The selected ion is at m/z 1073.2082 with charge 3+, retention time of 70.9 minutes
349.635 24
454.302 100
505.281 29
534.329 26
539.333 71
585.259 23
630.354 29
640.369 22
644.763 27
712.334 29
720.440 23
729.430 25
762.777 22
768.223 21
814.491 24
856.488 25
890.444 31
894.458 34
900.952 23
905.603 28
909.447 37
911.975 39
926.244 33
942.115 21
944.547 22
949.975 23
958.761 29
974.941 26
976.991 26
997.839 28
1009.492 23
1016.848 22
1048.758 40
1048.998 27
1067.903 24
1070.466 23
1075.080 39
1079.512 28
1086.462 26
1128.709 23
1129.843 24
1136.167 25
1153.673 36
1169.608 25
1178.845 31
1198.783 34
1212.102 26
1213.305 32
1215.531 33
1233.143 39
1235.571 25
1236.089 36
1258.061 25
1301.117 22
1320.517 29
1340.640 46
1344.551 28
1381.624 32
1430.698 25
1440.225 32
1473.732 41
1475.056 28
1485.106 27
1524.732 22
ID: [+57.0215]-LGLLFFPYLHQDWEVQYQQDTPVAPR (low)
Neutral mass: 3216.603 Da
Marked peaks:
y5	539.333
y6	640.369
y17^2+	1048.998
y20^2+	1235.571
b4	454.302
b24^2+	1473.732
y23-NH3^2+	1430.698
b15-NH3^2+	949.975

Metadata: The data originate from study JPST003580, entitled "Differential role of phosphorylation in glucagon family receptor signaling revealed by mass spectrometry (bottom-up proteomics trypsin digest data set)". organism=Homo sapiens. Enzyme used for proteolysis: trypsin.